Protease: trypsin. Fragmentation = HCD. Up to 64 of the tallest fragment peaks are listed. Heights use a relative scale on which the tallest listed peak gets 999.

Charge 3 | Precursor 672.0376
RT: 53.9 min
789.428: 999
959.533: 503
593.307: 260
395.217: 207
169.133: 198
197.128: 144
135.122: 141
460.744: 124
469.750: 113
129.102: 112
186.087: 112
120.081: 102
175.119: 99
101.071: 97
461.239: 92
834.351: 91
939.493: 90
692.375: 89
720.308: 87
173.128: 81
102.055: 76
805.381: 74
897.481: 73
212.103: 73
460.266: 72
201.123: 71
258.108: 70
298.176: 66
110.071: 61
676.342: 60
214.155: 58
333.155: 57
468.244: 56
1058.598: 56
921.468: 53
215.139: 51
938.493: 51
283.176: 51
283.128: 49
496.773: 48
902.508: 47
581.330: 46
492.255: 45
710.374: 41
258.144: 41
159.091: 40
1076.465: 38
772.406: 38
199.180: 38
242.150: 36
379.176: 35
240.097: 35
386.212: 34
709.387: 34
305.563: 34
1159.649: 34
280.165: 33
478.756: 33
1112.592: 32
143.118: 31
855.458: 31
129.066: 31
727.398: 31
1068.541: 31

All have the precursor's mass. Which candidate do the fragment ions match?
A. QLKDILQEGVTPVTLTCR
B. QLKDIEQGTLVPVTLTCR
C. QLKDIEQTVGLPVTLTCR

Answer: C
Compare the matched b and y ions: 8 for A, 11 for B and 16 for C.

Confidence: 99%
Fragment annotation:
a1+: 101.071
Imm-E: 102.055
internal PV-CO: 169.133
internal TV-CO: 173.128
y1+: 175.119
internal PV: 197.128
internal TV: 201.123
a2+: 214.155
internal TL: 215.139
internal EQ-H2O: 240.097
b2+: 242.150
internal EQ: 258.108
internal TVG: 258.144
internal PVT-H2O: 280.165
internal PVT: 298.176
y3+: 379.176
y7-H2O++: 386.212
y7++: 395.217
b4-NH3+: 468.244
b8-H2O++: 469.750
b8++: 478.756
y4+: 492.255
b5-NH3+: 581.330
y5+: 593.307
y6+: 692.375
b6-H2O+: 709.387
b6-NH3+: 710.374
b6+: 727.398
y7-NH3+: 772.406
y7+: 789.428
b7+: 855.458
y8+: 902.508
b8-H2O+: 938.493
y9+: 959.533
y10+: 1058.598
b10+: 1112.592
y11+: 1159.649